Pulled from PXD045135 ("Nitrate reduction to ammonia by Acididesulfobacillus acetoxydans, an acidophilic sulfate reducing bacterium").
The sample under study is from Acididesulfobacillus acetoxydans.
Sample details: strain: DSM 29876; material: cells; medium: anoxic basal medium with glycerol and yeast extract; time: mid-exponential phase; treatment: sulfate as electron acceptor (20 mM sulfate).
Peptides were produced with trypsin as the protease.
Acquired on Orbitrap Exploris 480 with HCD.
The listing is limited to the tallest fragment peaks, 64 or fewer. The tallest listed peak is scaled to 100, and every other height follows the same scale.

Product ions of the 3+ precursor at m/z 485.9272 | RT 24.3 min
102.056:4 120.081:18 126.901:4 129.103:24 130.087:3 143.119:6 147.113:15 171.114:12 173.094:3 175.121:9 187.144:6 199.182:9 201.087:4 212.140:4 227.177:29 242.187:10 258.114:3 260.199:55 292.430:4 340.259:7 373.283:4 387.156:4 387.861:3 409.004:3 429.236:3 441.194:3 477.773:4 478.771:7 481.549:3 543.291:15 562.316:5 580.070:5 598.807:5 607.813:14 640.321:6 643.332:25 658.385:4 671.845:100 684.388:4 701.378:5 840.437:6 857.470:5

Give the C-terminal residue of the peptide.
Arginine, i.e. R.

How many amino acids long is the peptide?
Peptide length = 12 residues.

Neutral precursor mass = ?
The m/z less the proton mass (1.00728), all multiplied by 3, is 1454.760 Da.

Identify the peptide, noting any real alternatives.
LGAEEVTVYYRR
How sure: 0.99

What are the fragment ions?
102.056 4 immonium E
120.081 18 ?
126.901 4 ?
129.103 24 ?
130.087 3 ?
143.119 6 a2
147.113 15 ?
171.114 12 b2
173.094 3 internal AE-28
175.121 9 y1
187.144 6 ?
199.182 9 ?
201.087 4 internal AE
212.140 4 ?
227.177 29 ?
242.187 10 ?
258.114 3 ?
260.199 55 ?
292.430 4 ?
340.259 7 ?
373.283 4 ?
387.156 4 ?
387.861 3 ?
409.004 3 ?
429.236 3 y6^2
441.194 3 ?
477.773 4 ?
478.771 7 y7^2
481.549 3 ?
543.291 15 y8^2
562.316 5 ?
580.070 5 ?
598.807 5 y9-18^2
607.813 14 y9^2
640.321 6 y4-17
643.332 25 y10^2
658.385 4 ?
671.845 100 y11^2
684.388 4 ?
701.378 5 ?
840.437 6 y6-17
857.470 5 y6

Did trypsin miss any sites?
Cleavage did not occur after R11; the total is 1.

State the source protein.
Dihydroprymidine dehydrogenase domain II, 4Fe-4S cluster (DEACI_4127, A0A8S0WRH5), residues 402 to 413.

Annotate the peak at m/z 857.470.
m/z: 857.470 | Ion: y6 | Description: the last 6 residues (TVYYRR), charge 1+